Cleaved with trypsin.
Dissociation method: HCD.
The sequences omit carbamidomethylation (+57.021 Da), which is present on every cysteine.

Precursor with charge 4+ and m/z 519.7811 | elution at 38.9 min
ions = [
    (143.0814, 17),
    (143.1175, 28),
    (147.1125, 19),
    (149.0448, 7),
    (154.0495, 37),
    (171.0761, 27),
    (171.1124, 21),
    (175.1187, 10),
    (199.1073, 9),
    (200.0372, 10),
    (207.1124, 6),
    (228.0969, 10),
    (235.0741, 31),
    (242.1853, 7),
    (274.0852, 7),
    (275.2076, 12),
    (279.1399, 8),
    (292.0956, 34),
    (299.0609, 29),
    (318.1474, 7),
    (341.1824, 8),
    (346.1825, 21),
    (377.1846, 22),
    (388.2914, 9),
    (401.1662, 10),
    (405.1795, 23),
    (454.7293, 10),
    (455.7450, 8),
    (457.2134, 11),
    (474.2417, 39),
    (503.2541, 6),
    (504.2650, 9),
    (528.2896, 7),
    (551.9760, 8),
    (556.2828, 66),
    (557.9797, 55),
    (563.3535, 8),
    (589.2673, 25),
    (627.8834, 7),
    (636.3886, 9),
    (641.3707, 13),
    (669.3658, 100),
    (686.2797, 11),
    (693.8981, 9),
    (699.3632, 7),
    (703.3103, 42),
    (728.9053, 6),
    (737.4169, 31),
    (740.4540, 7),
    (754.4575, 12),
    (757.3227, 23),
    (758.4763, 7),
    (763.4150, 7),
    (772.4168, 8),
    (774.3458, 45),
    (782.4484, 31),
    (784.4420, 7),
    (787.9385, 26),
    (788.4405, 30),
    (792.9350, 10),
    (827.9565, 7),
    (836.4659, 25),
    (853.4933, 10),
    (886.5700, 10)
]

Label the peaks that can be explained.
y1 = 147.1125; b2-CH4SO = 171.0761; b3-CH4SO = 228.0969; b2 = 235.0741; b3-H2O = 274.0852; y2 = 275.2076; b3 = 292.0956; M(+15.99)GL internal = 318.1474; b4-CH4SO = 341.1824; a4 = 377.1846; y3 = 388.2914; PTSD internal = 401.1662; b4 = 405.1795; y14^3+ = 557.9797; y9-NH3^2+ = 563.3535; y10^2+ = 636.3886; y11^2+ = 693.8981; y12-NH3^2+ = 728.9053; y12^2+ = 737.4169; y6 = 758.4763; y13^2+ = 787.9385; y13^2+ 13C = 788.4405; y14-NH3^2+ = 827.9565; y14^2+ = 836.4659; y7 = 886.5700

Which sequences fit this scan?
{"SM(+15.99)GLPTSDEQKKQEILKK": "99%"}

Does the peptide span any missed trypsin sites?
After K11, K12 and K17; 3 in total.

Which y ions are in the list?
y1, y2, y3, y6, y7, y10, y11, y12, y13 and y14.

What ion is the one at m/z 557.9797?
The signal at m/z 557.9797 corresponds to y14^3+, namely the last 14 residues (PTSDEQKKQEILKK), charge 3+.

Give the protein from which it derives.
Nuclear migration protein nudC (NUDC, Q9Y266), residues 298 to 315.